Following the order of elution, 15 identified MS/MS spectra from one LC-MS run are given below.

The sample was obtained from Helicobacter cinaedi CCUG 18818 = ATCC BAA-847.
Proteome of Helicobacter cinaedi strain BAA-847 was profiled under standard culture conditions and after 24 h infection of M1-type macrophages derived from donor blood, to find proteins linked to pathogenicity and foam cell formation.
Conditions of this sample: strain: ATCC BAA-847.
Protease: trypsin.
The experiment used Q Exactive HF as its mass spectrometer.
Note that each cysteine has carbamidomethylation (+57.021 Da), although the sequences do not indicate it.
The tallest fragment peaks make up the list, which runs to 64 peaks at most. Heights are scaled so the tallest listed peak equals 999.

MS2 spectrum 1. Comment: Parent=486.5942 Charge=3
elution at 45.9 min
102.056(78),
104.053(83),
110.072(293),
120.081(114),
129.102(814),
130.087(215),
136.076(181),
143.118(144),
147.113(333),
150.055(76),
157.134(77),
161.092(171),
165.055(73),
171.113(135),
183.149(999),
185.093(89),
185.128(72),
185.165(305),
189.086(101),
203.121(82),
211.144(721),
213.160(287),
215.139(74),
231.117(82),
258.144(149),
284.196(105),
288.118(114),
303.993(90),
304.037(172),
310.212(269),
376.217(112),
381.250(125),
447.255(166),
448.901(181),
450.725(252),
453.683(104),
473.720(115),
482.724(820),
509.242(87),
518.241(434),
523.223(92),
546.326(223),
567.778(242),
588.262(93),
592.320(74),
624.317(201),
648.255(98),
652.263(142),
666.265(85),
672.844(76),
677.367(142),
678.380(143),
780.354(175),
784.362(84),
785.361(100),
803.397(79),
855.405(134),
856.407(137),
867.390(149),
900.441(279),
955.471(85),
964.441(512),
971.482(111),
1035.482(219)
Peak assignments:
m/z 147.113: y1
m/z 523.223: y4
m/z 652.263: y5
m/z 780.354: y6
m/z 867.390: y7
m/z 964.441: y8
m/z 482.724: y8(2+)
m/z 1035.482: y9
m/z 518.241: y9(2+)
m/z 567.778: y10(2+)
m/z 624.317: y11(2+)
m/z 672.844: y12(2+)
m/z 448.901: y12(3+)
m/z 211.144: b2
m/z 129.102: y1-H2O
m/z 130.087: y1-NH3
m/z 588.262: y5-CH4SO
m/z 900.441: y8-CH4SO
m/z 450.725: y8-CH4SO(2+)
m/z 473.720: y8-H2O(2+)
m/z 971.482: y9-CH4SO
m/z 509.242: y9-H2O(2+)
m/z 592.320: y11-CH4SO(2+)
m/z 183.149: a2
m/z 143.118: internal VA-CO
m/z 171.113: internal VA
m/z 185.093: internal PS
m/z 185.165: internal LV-CO
m/z 213.160: internal LV
m/z 258.144: internal KE
m/z 284.196: internal LVA
m/z 310.212: internal PLV
m/z 381.250: internal PLVA
m/z 102.056: imm. E
m/z 104.053: imm. M
Interpretation: LPLVAPSKENM(+15.99)DK
Estimated confidence: secure
Elemental formula: C63H108N16O21S
Cleavages seen: 10 of 12
Neutral mass: 1456.761 Da

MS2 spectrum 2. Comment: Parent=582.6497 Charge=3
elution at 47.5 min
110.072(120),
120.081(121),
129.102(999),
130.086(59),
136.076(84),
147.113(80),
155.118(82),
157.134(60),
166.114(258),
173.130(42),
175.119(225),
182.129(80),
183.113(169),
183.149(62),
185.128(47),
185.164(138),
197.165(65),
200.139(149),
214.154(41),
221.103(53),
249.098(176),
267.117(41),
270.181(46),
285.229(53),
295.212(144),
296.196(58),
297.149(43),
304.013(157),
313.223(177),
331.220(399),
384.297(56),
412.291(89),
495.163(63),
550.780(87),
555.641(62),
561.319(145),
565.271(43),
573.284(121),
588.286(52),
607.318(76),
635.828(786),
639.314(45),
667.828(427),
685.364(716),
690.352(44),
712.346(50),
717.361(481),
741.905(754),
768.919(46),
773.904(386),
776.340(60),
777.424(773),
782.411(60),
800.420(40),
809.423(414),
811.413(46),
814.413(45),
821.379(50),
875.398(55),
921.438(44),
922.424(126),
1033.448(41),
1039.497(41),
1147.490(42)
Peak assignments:
m/z 175.119: y1
m/z 331.220: y2
m/z 166.114: y2(2+)
m/z 639.314: y11(2+)
m/z 667.828: y12(2+)
m/z 717.361: y13(2+)
m/z 773.904: y14(2+)
m/z 809.423: y15(2+)
m/z 200.139: b2
m/z 313.223: b3
m/z 412.291: b4
m/z 776.340: y6-NH3
m/z 875.398: y7-NH3
m/z 607.318: y11-CH4SO(2+)
m/z 635.828: y12-CH4SO(2+)
m/z 685.364: y13-CH4SO(2+)
m/z 741.905: y14-CH4SO(2+)
m/z 777.424: y15-CH4SO(2+)
m/z 800.420: y15-H2O(2+)
m/z 182.129: b2-H2O
m/z 183.113: b2-NH3
m/z 295.212: b3-H2O
m/z 296.196: b3-NH3
m/z 285.229: a3
m/z 384.297: a4
m/z 561.319: p-CH4SO(3+)
m/z 157.134: internal AI-CO
m/z 185.128: internal AI
m/z 270.181: internal IVG
Interpretation: KAIVGLNSAVAEM(+15.99)DRR
Estimated confidence: secure
Elemental formula: C72H128N24O24S
Cleavages seen: 7 of 15
Neutral mass: 1744.927 Da

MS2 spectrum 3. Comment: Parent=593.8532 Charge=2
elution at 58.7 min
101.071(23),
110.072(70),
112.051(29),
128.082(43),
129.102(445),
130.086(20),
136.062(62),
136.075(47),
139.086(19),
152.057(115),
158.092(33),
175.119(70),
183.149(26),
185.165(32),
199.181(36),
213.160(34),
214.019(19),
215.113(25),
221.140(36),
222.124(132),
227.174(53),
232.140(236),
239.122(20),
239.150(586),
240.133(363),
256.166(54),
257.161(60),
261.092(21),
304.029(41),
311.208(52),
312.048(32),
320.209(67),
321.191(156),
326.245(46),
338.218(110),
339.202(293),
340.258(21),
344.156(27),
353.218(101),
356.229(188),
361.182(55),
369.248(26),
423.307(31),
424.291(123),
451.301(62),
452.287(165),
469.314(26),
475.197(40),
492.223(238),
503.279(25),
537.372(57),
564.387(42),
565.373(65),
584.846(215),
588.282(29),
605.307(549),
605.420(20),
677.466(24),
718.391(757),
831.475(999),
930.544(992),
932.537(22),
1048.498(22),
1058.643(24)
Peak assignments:
m/z 175.119: y1
m/z 232.140: y2
m/z 361.182: y3
m/z 492.223: y4
m/z 605.307: y5
m/z 718.391: y6
m/z 831.475: y7
m/z 930.544: y8
m/z 1058.643: y9
m/z 257.161: b2
m/z 356.229: b3
m/z 469.314: b4
m/z 158.092: y1-NH3
m/z 215.113: y2-NH3
m/z 344.156: y3-NH3
m/z 475.197: y4-NH3
m/z 588.282: y5-NH3
m/z 239.150: b2-H2O
m/z 240.133: b2-NH3
m/z 338.218: b3-H2O
m/z 339.202: b3-NH3
m/z 451.301: b4-H2O
m/z 452.287: b4-NH3
m/z 564.387: b5-H2O
m/z 565.373: b5-NH3
m/z 677.466: b6-H2O
m/z 101.071: a1
m/z 584.846: p-H2O(2+)
m/z 185.165: internal VI-CO
m/z 199.181: internal II-CO
m/z 213.160: internal VI
m/z 227.174: internal II
m/z 261.092: internal ME
m/z 326.245: internal VII
m/z 340.258: internal III
Interpretation: QKVIIIMEGR
Estimated confidence: secure
Elemental formula: C52H95N15O14S
Cleavages seen: 9 of 9
Neutral mass: 1185.692 Da

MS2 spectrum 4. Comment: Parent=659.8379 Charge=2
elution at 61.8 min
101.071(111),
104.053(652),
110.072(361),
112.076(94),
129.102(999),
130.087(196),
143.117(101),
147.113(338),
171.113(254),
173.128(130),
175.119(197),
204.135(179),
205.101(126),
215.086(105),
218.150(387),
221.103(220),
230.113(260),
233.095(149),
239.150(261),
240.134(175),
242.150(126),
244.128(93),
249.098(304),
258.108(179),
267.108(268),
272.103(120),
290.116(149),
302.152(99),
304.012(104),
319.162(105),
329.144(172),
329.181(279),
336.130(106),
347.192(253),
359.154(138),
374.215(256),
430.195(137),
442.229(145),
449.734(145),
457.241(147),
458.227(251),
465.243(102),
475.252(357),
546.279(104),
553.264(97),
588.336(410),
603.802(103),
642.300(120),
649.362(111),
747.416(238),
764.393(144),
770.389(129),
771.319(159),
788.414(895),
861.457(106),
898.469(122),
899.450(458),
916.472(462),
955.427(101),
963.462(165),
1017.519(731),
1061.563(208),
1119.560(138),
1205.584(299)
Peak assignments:
m/z 147.113: y1
m/z 218.150: y2
m/z 347.192: y3
m/z 475.252: y4
m/z 588.336: y5
m/z 788.414: y7
m/z 916.472: y8
m/z 1017.519: y9
m/z 1205.584: y11
m/z 171.113: b2
m/z 302.152: b3
m/z 129.102: y1-H2O
m/z 130.087: y1-NH3
m/z 329.181: y3-H2O
m/z 457.241: y4-H2O
m/z 458.227: y4-NH3
m/z 898.469: y8-H2O
m/z 899.450: y8-NH3
m/z 449.734: y8-H2O(2+)
m/z 143.117: a2
m/z 205.101: internal MT-CO
m/z 215.086: internal MT-H2O
m/z 230.113: internal TQ
m/z 233.095: internal MT
m/z 242.150: internal LQ
m/z 258.108: internal QE
m/z 290.116: internal GMT
m/z 329.144: internal QEA
m/z 359.154: internal TQE
m/z 430.195: internal TQEA
m/z 442.229: internal QEAL
m/z 101.071: imm. Q
m/z 104.053: imm. M
Interpretation: LGMTQEALQEAK
Estimated confidence: secure
Elemental formula: C55H95N15O20S
Cleavages seen: 10 of 11
Neutral mass: 1317.661 Da

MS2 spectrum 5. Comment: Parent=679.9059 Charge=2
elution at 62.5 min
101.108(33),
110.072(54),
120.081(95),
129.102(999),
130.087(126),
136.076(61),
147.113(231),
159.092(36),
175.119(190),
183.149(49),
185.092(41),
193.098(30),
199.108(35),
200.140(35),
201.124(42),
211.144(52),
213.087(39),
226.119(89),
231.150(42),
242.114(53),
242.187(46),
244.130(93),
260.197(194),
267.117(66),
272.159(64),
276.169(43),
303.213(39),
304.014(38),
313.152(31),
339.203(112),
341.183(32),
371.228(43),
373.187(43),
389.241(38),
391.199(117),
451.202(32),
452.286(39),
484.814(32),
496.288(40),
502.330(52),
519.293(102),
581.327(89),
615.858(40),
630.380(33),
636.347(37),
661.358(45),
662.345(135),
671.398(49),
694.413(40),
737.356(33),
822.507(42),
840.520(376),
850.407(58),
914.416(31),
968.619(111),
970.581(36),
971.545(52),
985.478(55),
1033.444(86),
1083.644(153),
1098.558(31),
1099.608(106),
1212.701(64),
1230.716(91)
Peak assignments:
m/z 147.113: y1
m/z 260.197: y2
m/z 389.241: y3
m/z 502.330: y4
m/z 630.380: y5
m/z 840.520: y7
m/z 968.619: y8
m/z 484.814: y8(2+)
m/z 1083.644: y9
m/z 1230.716: y10
m/z 615.858: y10(2+)
m/z 276.169: b2
m/z 391.199: b3
m/z 519.293: b4
m/z 970.581: b8
m/z 1099.608: b9
m/z 1212.701: b10
m/z 129.102: y1-H2O
m/z 130.087: y1-NH3
m/z 242.187: y2-H2O
m/z 371.228: y3-H2O
m/z 822.507: y7-H2O
m/z 373.187: b3-H2O
m/z 101.108: a1
m/z 671.398: p-NH3(2+)
m/z 183.149: internal PL-CO
m/z 211.144: internal PL
m/z 244.130: internal DK
m/z 339.203: internal PLQ
m/z 341.183: internal DKP
m/z 452.286: internal PLQL
m/z 581.327: internal PLQLE
m/z 694.413: internal PLQLEL
m/z 120.081: imm. F
Interpretation: KFDKPLQLELK
Estimated confidence: secure
Elemental formula: C64H107N15O17
Cleavages seen: 9 of 10
Neutral mass: 1357.797 Da

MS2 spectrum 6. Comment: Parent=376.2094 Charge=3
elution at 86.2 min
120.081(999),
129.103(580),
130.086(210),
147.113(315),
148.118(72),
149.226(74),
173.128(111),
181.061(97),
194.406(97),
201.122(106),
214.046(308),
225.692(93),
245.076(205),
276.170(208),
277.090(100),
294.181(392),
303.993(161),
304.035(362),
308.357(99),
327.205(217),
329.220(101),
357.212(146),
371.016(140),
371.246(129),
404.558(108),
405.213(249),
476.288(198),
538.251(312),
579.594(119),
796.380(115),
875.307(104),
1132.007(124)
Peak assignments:
m/z 147.113: y1
m/z 294.181: y2
m/z 538.251: y4
m/z 276.170: b2
m/z 476.288: b4
m/z 129.103: y1-H2O
m/z 130.086: y1-NH3
m/z 405.213: y3-H2O
m/z 371.246: b3-H2O
m/z 173.128: internal IS-CO
m/z 201.122: internal IS
m/z 245.076: internal DE
m/z 329.220: internal KIS
m/z 120.081: imm. F
m/z 148.118: y1+i
Interpretation: FKISIDEFK
Estimated confidence: secure
Elemental formula: C54H83N11O15
Cleavages seen: 5 of 8
Neutral mass: 1125.606 Da

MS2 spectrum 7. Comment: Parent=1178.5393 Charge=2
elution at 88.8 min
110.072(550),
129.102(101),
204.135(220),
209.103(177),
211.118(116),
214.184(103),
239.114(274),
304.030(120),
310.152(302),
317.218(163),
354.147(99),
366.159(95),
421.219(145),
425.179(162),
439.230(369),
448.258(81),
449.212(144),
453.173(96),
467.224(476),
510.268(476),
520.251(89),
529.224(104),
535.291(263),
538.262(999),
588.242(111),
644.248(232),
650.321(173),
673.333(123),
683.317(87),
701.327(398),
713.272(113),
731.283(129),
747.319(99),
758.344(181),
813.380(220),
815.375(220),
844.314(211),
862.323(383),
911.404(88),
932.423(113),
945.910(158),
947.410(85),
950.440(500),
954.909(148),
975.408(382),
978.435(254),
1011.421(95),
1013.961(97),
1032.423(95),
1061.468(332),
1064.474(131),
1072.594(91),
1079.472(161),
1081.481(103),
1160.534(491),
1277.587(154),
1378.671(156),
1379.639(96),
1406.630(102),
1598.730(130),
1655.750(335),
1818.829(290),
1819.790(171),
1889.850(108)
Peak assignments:
m/z 204.135: y2
m/z 317.218: y3
m/z 448.258: y4
m/z 535.291: y5
m/z 650.321: y6
m/z 813.380: y7
m/z 950.440: y8
m/z 1081.481: y9
m/z 1277.587: y11
m/z 1378.671: y12
m/z 1598.730: y14
m/z 1655.750: y15
m/z 1818.829: y16
m/z 1889.850: y17
m/z 1013.961: y18(2+)
m/z 1064.474: y19(2+)
m/z 467.224: b4
m/z 538.262: b5
m/z 701.327: b6
m/z 758.344: b7
m/z 815.375: b8
m/z 978.435: b9
m/z 1079.472: b10
m/z 1406.630: b13
m/z 911.404: b16(2+)
m/z 954.909: b17(2+)
m/z 129.102: y1-H2O
m/z 932.423: y8-H2O
m/z 449.212: b4-H2O
m/z 520.251: b5-H2O
m/z 683.317: b6-H2O
m/z 1061.468: b10-H2O
m/z 1160.534: b11-H2O
m/z 945.910: b17-H2O(2+)
m/z 1011.421: b18-H2O(2+)
m/z 439.230: a4
m/z 510.268: a5
m/z 673.333: a6
m/z 209.103: internal HA
m/z 211.118: internal TH-CO
m/z 239.114: internal TH
m/z 310.152: internal THA
m/z 366.159: internal PMH
m/z 425.179: internal DTHA
m/z 529.224: internal PMHY
m/z 644.248: internal PMHYD
m/z 731.283: internal PMHYDS
m/z 110.072: imm. H
Interpretation: LDTHAYGGYTVPMHYDSMIGK
Estimated confidence: probable
Other candidates: LDTHAYGGYTPVMHYDSMIGK, outside chance
Elemental formula: C105H154N26O32S2
Cleavages seen: 17 of 20
Neutral mass: 2355.064 Da

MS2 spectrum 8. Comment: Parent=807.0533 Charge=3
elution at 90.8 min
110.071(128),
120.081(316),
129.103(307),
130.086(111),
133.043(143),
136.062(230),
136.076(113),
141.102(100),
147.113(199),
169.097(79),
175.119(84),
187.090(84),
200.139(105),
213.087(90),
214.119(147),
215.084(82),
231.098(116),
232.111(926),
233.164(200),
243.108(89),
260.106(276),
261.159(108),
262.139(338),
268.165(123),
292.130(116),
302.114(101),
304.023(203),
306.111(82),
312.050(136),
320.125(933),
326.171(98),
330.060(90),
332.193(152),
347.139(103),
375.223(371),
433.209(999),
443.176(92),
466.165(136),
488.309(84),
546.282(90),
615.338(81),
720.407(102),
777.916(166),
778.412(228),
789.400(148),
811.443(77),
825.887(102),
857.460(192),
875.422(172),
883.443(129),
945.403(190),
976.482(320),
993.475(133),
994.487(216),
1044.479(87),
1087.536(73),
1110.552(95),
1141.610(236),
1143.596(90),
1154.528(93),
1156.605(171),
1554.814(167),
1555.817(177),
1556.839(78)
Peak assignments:
m/z 147.113: y1
m/z 332.193: y3
m/z 720.407: y6
m/z 857.460: y7
m/z 1156.605: y10
m/z 1554.814: y14
m/z 777.916: y14(2+)
m/z 260.106: b2
m/z 347.139: b3
m/z 1044.479: b19(2+)
m/z 129.103: y1-H2O
m/z 130.086: y1-NH3
m/z 200.139: y2-H2O
m/z 133.043: a1
m/z 232.111: a2
m/z 243.108: internal GAN
m/z 110.071: imm. H
m/z 120.081: imm. F
m/z 778.412: y14(2+)+i
m/z 1555.817: y14+i
Interpretation: CVSEGANM(+15.99)PSTIEAVHQFINAK
Estimated confidence: probable
Elemental formula: C102H163N29O35S2
Cleavages seen: 8 of 21
Neutral mass: 2418.138 Da

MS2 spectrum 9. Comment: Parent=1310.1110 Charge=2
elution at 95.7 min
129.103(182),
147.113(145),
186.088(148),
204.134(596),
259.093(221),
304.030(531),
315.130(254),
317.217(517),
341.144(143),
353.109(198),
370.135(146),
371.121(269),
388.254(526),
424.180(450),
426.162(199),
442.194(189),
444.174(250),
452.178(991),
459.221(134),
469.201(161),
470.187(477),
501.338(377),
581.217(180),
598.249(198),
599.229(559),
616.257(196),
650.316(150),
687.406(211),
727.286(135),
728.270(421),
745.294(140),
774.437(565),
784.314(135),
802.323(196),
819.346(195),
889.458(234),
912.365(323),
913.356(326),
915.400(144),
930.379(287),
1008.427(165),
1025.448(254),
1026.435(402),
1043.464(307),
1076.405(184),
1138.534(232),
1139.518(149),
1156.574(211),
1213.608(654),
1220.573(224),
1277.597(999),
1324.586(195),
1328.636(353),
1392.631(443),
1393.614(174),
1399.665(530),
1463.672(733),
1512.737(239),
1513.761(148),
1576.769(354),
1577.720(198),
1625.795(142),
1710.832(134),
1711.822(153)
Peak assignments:
m/z 147.113: y1
m/z 204.134: y2
m/z 317.217: y3
m/z 388.254: y4
m/z 501.338: y5
m/z 687.406: y7
m/z 774.437: y8
m/z 889.458: y9
m/z 1220.573: y12
m/z 1277.597: y13
m/z 1392.631: y14
m/z 1463.672: y15
m/z 1576.769: y16
m/z 186.088: b2
m/z 616.257: b6
m/z 745.294: b7
m/z 802.323: b8
m/z 930.379: b9
m/z 1043.464: b10
m/z 129.103: y1-H2O
m/z 1213.608: y13-CH4SO
m/z 1328.636: y14-CH4SO
m/z 1399.665: y15-CH4SO
m/z 370.135: b4-H2O
m/z 371.121: b4-NH3
m/z 469.201: b5-H2O
m/z 470.187: b5-NH3
m/z 598.249: b6-H2O
m/z 599.229: b6-NH3
m/z 727.286: b7-H2O
m/z 728.270: b7-NH3
m/z 784.314: b8-H2O
m/z 912.365: b9-H2O
m/z 913.356: b9-NH3
m/z 1025.448: b10-H2O
m/z 1026.435: b10-NH3
m/z 1138.534: b11-H2O
m/z 1139.518: b11-NH3
m/z 1324.586: b13-H2O
m/z 259.093: internal EE
m/z 315.130: internal EGQ
m/z 341.144: internal ADGP
m/z 444.174: internal EEGQ
Interpretation: QGDSVEEGQIIADGPSM(+15.99)DSGELALGK
Estimated confidence: secure
Elemental formula: C107H175N29O45S
Cleavages seen: 18 of 25
Neutral mass: 2618.207 Da

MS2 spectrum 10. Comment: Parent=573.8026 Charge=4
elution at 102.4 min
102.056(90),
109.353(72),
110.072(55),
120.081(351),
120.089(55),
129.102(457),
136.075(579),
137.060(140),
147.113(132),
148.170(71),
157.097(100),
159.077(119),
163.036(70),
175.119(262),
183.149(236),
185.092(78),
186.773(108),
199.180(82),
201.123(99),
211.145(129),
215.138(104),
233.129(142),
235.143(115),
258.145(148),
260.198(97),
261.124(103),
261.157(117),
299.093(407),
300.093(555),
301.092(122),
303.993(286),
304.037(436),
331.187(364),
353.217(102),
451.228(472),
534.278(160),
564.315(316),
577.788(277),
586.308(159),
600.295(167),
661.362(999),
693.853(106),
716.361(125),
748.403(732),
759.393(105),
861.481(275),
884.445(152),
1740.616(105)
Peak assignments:
m/z 175.119: y1
m/z 451.228: y3
m/z 564.315: y4
m/z 661.362: y5
m/z 331.187: y5(2+)
m/z 748.403: y6
m/z 861.481: y7
m/z 600.295: b6
m/z 586.308: b11(2+)
m/z 716.361: b13(2+)
m/z 534.278: b10-NH3(2+)
m/z 577.788: b11-NH3(2+)
m/z 157.097: internal SP-CO
m/z 183.149: internal PL-CO
m/z 185.092: internal SP
m/z 201.123: internal LS
m/z 211.145: internal PL
m/z 233.129: internal PY-CO
m/z 258.145: internal KE
m/z 261.124: internal PY
m/z 102.056: imm. E
m/z 120.081: imm. F
m/z 136.075: imm. Y
Interpretation: KGDEGLKELNSPYLSPLFER
Estimated confidence: probable
Elemental formula: C103H162N26O33
Cleavages seen: 8 of 19
Neutral mass: 2291.181 Da

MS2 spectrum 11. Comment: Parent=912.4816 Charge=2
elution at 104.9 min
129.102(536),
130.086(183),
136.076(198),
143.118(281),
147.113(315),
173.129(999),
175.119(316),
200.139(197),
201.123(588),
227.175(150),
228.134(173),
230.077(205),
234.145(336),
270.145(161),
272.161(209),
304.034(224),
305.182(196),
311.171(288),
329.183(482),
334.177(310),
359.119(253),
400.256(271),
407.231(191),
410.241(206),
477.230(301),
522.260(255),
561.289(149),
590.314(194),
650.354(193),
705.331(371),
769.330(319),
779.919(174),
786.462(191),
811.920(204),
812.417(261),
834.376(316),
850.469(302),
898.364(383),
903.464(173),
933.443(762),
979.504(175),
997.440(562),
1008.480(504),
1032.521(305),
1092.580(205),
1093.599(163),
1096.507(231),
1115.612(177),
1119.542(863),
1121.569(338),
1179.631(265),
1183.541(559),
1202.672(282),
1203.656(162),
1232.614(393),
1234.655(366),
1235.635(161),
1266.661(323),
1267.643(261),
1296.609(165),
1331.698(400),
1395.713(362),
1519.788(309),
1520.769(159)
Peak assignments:
m/z 147.113: y1
m/z 234.145: y2
m/z 305.182: y3
m/z 477.230: y5
m/z 590.314: y6
m/z 1008.480: b8
m/z 1121.569: b9
m/z 561.289: b9(2+)
m/z 1234.655: b10
m/z 1519.788: b13
m/z 129.102: y1-H2O
m/z 130.086: y1-NH3
m/z 903.464: p-H2O(2+)
m/z 136.076: imm. Y
Interpretation: YFRPTEVDLLIGDASK
Estimated confidence: probable
Elemental formula: C83H130N20O26
Cleavages seen: 7 of 15
Neutral mass: 1822.949 Da
Probable co-eluting peptide: SIAGVESSLESLKDM(+15.99)IK [z=2] - b2 201.123, b3 272.161, b4 329.183, y3 407.231, y4 522.260, y5 650.354, y7 850.469, y10 1179.631, y11 1266.661, y12 1395.713

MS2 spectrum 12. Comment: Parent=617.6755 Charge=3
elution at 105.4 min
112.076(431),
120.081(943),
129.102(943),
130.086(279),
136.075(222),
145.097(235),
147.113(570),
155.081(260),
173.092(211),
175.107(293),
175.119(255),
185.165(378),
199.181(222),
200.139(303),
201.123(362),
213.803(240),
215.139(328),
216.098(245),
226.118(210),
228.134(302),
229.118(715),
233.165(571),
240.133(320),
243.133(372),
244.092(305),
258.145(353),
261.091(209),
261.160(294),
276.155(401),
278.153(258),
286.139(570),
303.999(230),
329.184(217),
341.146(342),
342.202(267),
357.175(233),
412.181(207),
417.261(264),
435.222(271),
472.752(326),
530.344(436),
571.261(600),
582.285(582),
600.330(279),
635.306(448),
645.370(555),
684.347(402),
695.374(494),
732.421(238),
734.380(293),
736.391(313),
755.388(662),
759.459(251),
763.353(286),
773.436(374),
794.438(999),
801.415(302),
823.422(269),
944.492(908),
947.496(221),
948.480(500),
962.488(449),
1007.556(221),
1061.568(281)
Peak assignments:
m/z 147.113: y1
m/z 435.222: y4
m/z 582.285: y5
m/z 695.374: y6
m/z 794.438: y7
m/z 417.261: b3
m/z 530.344: b4
m/z 645.370: b5
m/z 773.436: b6
m/z 944.492: b8
m/z 472.752: b8(2+)
m/z 129.102: y1-H2O
m/z 130.086: y1-NH3
m/z 1061.568: y10-NH3
m/z 342.202: internal IID
m/z 357.175: internal IDQ
m/z 120.081: imm. F
Interpretation: RFIIDQNGIVIFNSSK
Estimated confidence: secure
Elemental formula: C84H135N23O24
Cleavages seen: 10 of 15
Neutral mass: 1850.005 Da

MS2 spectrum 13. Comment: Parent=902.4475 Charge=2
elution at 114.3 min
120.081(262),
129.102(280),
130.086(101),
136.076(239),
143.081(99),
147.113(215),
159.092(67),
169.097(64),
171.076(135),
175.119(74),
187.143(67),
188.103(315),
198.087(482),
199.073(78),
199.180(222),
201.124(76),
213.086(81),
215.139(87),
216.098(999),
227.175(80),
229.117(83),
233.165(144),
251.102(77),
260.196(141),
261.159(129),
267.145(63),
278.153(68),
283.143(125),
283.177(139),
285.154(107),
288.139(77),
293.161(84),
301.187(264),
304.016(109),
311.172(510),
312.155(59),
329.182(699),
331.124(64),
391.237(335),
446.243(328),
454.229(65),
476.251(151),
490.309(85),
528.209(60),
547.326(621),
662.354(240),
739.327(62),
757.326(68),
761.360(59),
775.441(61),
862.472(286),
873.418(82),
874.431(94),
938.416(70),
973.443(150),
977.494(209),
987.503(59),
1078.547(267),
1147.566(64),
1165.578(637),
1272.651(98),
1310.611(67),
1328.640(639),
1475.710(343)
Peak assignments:
m/z 147.113: y1
m/z 260.196: y2
m/z 391.237: y3
m/z 490.309: y4
m/z 547.326: y5
m/z 662.354: y6
m/z 775.441: y7
m/z 862.472: y8
m/z 977.494: y9
m/z 1078.547: y10
m/z 1165.578: y11
m/z 1328.640: y12
m/z 1475.710: y13
m/z 216.098: b2
m/z 329.182: b3
m/z 476.251: b4
m/z 129.102: y1-H2O
m/z 130.086: y1-NH3
m/z 1147.566: y11-H2O
m/z 198.087: b2-H2O
m/z 199.073: b2-NH3
m/z 311.172: b3-H2O
m/z 312.155: b3-NH3
m/z 188.103: a2
m/z 301.187: a3
m/z 187.143: internal TL-CO
m/z 201.124: internal SL
m/z 215.139: internal TL
m/z 229.117: internal LD
m/z 233.165: internal LF-CO
m/z 251.102: internal YS
m/z 261.159: internal LF
m/z 288.139: internal GVM
m/z 120.081: imm. F
m/z 136.076: imm. Y
Interpretation: NTLFYSTDSLDGVMLK
Estimated confidence: secure
Elemental formula: C80H126N18O27S
Cleavages seen: 14 of 15
Neutral mass: 1802.880 Da

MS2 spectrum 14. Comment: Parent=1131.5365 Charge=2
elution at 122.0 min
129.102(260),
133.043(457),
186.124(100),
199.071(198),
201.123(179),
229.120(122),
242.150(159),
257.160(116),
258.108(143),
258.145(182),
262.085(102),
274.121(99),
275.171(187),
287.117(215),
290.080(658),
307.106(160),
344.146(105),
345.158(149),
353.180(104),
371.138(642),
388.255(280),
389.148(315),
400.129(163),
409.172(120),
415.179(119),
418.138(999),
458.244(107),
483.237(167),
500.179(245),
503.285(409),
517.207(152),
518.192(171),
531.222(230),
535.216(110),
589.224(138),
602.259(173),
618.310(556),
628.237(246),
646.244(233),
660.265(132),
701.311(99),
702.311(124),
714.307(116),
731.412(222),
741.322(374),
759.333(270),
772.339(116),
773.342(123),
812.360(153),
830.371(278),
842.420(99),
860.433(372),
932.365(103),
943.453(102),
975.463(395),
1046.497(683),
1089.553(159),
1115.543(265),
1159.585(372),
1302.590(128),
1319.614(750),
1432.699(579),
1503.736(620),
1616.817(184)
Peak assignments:
m/z 275.171: y2
m/z 388.255: y3
m/z 503.285: y4
m/z 618.310: y5
m/z 860.433: y7
m/z 975.463: y8
m/z 1046.497: y9
m/z 1159.585: y10
m/z 1319.614: y11
m/z 1432.699: y12
m/z 1503.736: y13
m/z 1616.817: y14
m/z 229.120: b2
m/z 389.148: b3
m/z 518.192: b4
m/z 646.244: b5
m/z 759.333: b6
m/z 830.371: b7
m/z 943.453: b8
m/z 129.102: y1-H2O
m/z 257.160: y2-H2O
m/z 258.145: y2-NH3
m/z 842.420: y7-H2O
m/z 1302.590: y11-NH3
m/z 371.138: b3-H2O
m/z 500.179: b4-H2O
m/z 628.237: b5-H2O
m/z 741.322: b6-H2O
m/z 812.360: b7-H2O
m/z 201.123: a2
m/z 242.150: internal QL
m/z 258.108: internal EQ
m/z 262.085: internal CE-CO
m/z 274.121: internal LC
m/z 290.080: internal CE
m/z 344.146: internal IDD
m/z 345.158: internal ALC
m/z 400.129: internal CEQ-H2O
m/z 418.138: internal CEQ
m/z 458.244: internal LALC
m/z 517.207: internal VCEQ
m/z 531.222: internal CEQL
m/z 133.043: imm. C(cam)
Interpretation: EVCEQLALCIADEIDDLQK
Estimated confidence: secure
Elemental formula: C94H156N24O36S2
Cleavages seen: 15 of 18
Neutral mass: 2261.058 Da

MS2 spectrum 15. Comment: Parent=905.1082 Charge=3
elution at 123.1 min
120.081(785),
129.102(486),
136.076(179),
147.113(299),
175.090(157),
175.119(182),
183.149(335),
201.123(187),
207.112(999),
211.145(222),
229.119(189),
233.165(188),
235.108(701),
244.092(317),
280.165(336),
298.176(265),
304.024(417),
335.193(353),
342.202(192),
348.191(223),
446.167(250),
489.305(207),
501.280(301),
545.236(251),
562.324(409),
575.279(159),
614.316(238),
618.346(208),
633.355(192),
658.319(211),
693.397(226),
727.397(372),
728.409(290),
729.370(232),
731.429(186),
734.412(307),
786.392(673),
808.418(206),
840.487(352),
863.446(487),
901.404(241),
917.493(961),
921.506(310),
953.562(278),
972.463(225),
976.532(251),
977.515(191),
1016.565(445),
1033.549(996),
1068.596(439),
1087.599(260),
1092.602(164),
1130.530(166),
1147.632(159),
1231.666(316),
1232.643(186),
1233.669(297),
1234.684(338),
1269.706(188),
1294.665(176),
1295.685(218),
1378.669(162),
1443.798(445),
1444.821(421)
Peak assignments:
m/z 147.113: y1
m/z 489.305: y5
m/z 618.346: y6
m/z 731.429: y7
m/z 917.493: y9
m/z 1016.565: y10
m/z 1087.599: y11
m/z 1231.666: y13
m/z 1378.669: y14
m/z 446.167: b4
m/z 545.236: b5
m/z 658.319: b6
m/z 129.102: y1-H2O
m/z 201.123: y2-NH3
m/z 175.090: a2
m/z 120.081: imm. F
Interpretation: AMQDVLDSSQFIM(+15.99)GSAVGELESALAK
Estimated confidence: probable
Elemental formula: C115H189N29O42S2
Cleavages seen: 12 of 25
Neutral mass: 2712.303 Da
Probable co-eluting peptide: GDVKDVLLLDVTPLSLGIETAGGISTK [z=3] - y3 335.193, b6 614.316, y7 633.355, b7 727.397, b8 840.487, y9 863.446, b9 953.562, y10 976.532, y11 1033.549, b10 1068.596, y13 1233.669, y15 1443.798